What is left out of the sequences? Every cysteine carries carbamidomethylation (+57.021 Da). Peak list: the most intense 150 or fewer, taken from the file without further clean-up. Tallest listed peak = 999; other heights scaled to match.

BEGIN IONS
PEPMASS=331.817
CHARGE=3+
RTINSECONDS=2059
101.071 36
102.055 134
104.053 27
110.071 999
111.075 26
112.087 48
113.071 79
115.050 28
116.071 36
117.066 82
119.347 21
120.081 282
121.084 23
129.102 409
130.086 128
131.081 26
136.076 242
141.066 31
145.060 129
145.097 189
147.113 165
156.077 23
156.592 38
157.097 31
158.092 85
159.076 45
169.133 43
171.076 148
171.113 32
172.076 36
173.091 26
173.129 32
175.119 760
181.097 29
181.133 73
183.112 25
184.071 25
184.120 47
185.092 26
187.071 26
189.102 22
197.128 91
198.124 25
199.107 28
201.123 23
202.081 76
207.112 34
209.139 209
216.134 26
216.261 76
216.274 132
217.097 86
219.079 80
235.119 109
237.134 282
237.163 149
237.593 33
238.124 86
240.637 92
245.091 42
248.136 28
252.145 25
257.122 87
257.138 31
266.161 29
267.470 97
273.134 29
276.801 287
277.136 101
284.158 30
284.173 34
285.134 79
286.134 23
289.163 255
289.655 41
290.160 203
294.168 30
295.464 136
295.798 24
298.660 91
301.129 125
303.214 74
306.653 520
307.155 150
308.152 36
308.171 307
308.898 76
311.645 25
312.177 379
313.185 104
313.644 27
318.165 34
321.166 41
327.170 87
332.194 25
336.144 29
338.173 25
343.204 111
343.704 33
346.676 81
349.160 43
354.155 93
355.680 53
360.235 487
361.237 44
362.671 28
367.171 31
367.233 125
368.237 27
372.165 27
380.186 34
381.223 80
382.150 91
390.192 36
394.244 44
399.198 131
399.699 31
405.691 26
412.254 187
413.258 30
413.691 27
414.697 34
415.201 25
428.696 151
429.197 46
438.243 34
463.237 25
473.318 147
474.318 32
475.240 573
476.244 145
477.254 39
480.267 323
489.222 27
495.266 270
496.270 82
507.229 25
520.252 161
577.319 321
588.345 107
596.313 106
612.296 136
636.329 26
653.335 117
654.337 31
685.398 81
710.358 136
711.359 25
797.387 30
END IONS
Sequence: M[+15.9949]SFHYHR
Est. probability: 0.99
Modifications: oxidation on M1; Formula: C44H60N14O11S; Intensity explained: 32%; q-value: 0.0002; Neutral mass: 992.429 Da
Ion assignments: 175.119 = y1+; 312.177 = y2+; 156.592 = y2++; 475.240 = y3+; 238.124 = y3++; 612.296 = y4+; 306.653 = y4++; 380.186 = y5++; 158.092 = y1-NH3+; 294.168 = y2-H2O+; 414.697 = y6-H2O++; 171.076 = b2-CH4SO+; 354.155 = internal-SFH-H2O; 372.165 = internal-SFH; 104.053 = Imm-M; 110.071 = Imm-H; 112.087 = Imm-R-NH3; 120.081 = Imm-F; 136.076 = Imm-Y; 111.075 = Imm-H isotope; 121.084 = Imm-F isotope; 307.155 = y4++ isotope; 415.201 = y6-H2O++ isotope; 476.244 = y3+ isotope

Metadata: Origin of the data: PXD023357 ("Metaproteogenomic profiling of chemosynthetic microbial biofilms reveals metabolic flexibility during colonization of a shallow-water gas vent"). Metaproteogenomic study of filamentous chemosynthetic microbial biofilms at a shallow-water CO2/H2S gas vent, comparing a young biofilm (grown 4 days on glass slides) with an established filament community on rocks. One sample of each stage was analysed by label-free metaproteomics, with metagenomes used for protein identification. Conditions of this sample: organism: microbial mat metagenome (Epsilon- and Gammaproteobacteria); material: filamentous microbial biofilm; setting: shallow-water marine gas vent, about 3 m depth; extract: total protein, Laemmli buffer and urea, in-gel trypsin digest; method: label-free nanoLC-MS/MS, C18, Q Exactive HF, data-dependent acquisition. Peptides were produced with trypsin as the protease.